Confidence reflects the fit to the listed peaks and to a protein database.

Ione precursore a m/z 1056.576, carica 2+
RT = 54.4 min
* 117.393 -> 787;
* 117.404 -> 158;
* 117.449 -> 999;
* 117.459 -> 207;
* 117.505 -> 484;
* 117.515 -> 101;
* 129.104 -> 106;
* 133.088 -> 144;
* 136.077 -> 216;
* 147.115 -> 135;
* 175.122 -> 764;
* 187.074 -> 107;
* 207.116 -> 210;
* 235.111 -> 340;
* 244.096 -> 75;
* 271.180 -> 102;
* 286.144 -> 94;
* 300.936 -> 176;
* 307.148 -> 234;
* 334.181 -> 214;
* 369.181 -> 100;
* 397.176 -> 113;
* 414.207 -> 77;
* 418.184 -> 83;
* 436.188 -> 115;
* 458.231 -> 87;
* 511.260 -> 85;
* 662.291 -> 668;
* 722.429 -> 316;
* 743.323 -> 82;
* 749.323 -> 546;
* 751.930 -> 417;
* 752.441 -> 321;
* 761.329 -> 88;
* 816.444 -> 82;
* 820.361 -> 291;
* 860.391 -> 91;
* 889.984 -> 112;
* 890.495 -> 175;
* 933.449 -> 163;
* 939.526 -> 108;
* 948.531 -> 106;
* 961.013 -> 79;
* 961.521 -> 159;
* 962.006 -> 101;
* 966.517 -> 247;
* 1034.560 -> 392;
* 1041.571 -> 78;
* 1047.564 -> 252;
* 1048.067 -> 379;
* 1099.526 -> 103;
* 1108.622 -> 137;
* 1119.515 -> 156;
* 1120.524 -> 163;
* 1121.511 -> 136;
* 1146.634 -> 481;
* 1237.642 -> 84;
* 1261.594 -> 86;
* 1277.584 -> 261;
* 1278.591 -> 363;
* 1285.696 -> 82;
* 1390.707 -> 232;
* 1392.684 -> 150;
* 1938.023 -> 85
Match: AYVFESLRPTPELSYAIR
Reliability: fairly confident
Modifications: none
Molecular formula: C98H150N24O28
Intensity explained: 35%
Bond coverage: 8 of 17
Observed mass: 2111.137 Da
Order taken from the database: A1-Y2, S6-R8, P9-T10, P11-E12, L13-I17
Peak assignments: Y immonium at 136.077, y1 at 175.122, a2 at 207.116, b2 at 235.111, y2-NH3 at 271.180, b3 at 334.181, y6 at 722.429, y13^2+ at 751.930, y14^2+ at 816.444, y15^2+ at 889.984, y16^2+ at 939.526, y8 at 948.531, b17-NH3^2+ at 961.013, b17-NH3^2+ M+1 at 961.521, b8 at 966.517, parent-H2O^2+ at 1047.564, parent-NH3^2+ at 1048.067, y10 at 1146.634, y11-NH3 at 1285.696, b12 at 1390.707, b17 at 1938.023
Probable co-eluting peptide: GVSVEC(+57.02)EVGSIGGEEDGIIGTGELASPEEC(+57.02)K (3+), giving y1 at 147.115, y2 at 307.148, y3 at 436.188, y5 at 662.291, y6 at 749.323, b7 at 761.329, y7 at 820.361, b8 at 860.391, y8 at 933.449, y10 at 1119.515, y12 at 1277.584

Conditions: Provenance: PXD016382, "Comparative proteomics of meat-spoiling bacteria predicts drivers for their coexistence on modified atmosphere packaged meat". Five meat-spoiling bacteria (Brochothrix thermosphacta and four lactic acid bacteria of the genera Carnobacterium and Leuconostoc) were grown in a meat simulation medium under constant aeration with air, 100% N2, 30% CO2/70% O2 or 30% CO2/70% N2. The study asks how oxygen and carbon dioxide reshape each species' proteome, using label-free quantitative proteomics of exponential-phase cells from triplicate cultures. The digesting enzyme was trypsin. Acquired on Q Exactive HF-X with HCD.